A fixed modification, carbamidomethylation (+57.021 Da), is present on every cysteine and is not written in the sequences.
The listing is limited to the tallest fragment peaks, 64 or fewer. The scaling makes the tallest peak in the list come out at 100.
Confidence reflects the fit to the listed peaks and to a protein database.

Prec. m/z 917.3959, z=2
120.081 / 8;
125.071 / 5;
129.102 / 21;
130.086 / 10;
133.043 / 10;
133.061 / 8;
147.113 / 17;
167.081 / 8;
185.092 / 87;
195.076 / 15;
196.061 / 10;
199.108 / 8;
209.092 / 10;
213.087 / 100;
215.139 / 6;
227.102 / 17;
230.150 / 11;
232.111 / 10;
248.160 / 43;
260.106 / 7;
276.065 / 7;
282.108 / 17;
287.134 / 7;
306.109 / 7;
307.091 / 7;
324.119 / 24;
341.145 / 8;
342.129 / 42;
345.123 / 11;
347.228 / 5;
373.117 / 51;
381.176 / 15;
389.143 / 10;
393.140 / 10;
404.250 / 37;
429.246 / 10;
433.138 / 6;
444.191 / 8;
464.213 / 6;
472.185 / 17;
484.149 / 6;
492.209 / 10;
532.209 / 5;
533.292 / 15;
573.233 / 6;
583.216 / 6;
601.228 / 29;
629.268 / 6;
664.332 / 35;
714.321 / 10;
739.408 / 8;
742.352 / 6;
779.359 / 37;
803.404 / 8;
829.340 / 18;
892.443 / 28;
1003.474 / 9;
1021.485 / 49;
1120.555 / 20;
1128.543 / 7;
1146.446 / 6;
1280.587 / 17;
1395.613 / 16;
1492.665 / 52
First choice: DPEPDCVEIDMEGVTK (prob. 99%)
PTMs: only the fixed ones
Monoisotopic mass: 1832.7808 Da
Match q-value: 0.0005
Marked peaks: 147.11 [y1]; 248.16 [y2]; 347.23 [y3]; 404.25 [y4]; 533.29 [y5]; 664.33 [y6]; 779.36 [y7]; 892.44 [y8]; 1021.49 [y9]; 1120.56 [y10]; 1280.59 [y11]; 1395.61 [y12]; 1492.67 [y13]; 213.09 [b2]; 342.13 [b3]; 129.10 [y1-H2O]; 130.09 [y1-NH3]; 230.15 [y2-H2O]; 1003.47 [y9-H2O]; 195.08 [b2-H2O]; 324.12 [b3-H2O]; 185.09 [a2]; 199.11 [int PE-CO]; 209.09 [int PE-H2O]; 227.10 [int PE]; 232.11 [int CV-CO]; 260.11 [int CV]; 276.07 [int DC]; 373.12 [int PDC]; 433.14 [int DMEG]; 472.19 [int PDCV]; 601.23 [int PDCVE]; 133.04 [Imm-C(cam)]

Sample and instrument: The study covers Spodoptera frugiperda and Trichoplusia ni. Experimental condition: strain: Sf21; material: cells; extract: tryptic peptides, high pH reversed-phase prefractionated; method: MaxQuant Andromeda peak list, HCD FTMS. Protease used: trypsin. Peaks come from MaxQuant's processed lists, in which most multiply charged fragments are given as 1+.